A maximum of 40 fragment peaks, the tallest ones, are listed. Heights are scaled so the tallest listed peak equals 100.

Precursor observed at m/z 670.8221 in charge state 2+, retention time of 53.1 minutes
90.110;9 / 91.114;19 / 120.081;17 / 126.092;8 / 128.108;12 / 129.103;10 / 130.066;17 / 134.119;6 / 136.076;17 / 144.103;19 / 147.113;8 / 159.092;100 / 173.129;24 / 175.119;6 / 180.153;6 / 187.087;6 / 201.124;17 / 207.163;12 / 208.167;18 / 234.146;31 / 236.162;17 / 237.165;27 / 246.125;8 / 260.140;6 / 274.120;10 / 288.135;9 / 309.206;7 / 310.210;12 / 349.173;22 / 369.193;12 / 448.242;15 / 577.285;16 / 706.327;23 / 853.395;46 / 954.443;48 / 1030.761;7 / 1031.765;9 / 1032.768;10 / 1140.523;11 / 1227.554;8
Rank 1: LSWTFEEVDSK
ID confidence: 0.99
Formula: C61H89N13O21 | Theoretical neutral mass: 1339.6296 Da | Error: +0.0 ppm | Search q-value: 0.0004 | Order taken from the database: none
Fragment matches:
mz,ion
159.092,imm W
954.443,y8
853.395,y7
234.146,y2
173.129,a2
706.327,y6
349.173,y3
120.081,imm F
201.124,b2
577.285,y5
448.242,y4
369.193,b3-H2O
1140.523,y9
274.120,SW internal
129.103,y1-H2O
288.135,WT internal
246.125,SW-CO internal
1227.554,y10
147.113,y1
260.140,WT-CO internal

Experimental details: Conditions of this sample: organism: mouse cecal microbiota; treatment: 100% U-13C glucose labelling; medium: deoxygenated M9 medium with 0.3 g/L sodium thioglycolate; setting: anaerobic incubation. The digest was prepared with trypsin. Spectra were acquired by HCD fragmentation; the instrument was Orbitrap Fusion Lumos.